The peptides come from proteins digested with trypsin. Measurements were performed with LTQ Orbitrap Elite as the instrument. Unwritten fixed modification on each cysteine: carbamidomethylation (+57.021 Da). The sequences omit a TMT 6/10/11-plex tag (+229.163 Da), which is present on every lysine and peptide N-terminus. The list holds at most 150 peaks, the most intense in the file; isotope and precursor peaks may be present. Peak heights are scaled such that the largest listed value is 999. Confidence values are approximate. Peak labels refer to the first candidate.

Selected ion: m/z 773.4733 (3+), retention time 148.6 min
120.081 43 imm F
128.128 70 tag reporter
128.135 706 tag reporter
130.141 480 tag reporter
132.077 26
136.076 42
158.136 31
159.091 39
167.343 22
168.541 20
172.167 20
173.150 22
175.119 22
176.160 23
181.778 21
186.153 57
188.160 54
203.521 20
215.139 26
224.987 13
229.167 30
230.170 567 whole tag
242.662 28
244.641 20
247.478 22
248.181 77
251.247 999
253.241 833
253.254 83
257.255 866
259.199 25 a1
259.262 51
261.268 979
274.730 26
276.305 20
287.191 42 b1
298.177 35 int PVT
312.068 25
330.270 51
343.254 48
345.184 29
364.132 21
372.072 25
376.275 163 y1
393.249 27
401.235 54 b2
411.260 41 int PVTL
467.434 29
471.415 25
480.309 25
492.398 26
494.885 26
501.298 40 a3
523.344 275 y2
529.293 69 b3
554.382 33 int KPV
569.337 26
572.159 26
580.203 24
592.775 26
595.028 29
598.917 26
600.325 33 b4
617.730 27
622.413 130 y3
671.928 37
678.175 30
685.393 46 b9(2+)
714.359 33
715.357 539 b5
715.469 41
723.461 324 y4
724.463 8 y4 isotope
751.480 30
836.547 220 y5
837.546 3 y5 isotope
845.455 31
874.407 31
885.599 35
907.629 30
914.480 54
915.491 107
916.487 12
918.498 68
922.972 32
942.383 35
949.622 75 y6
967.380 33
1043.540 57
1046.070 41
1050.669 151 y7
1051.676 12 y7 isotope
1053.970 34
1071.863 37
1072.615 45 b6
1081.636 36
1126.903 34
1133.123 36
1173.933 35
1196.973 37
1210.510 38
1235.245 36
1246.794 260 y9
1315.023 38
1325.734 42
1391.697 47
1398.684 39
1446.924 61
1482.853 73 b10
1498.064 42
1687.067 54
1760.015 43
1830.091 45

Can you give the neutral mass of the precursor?
2317.398 Da. Working: subtract the proton mass 1.00728 from the m/z, then multiply by 3.

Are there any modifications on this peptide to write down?
None.

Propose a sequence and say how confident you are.
GNQADKPVTLITVFK
How sure: very strong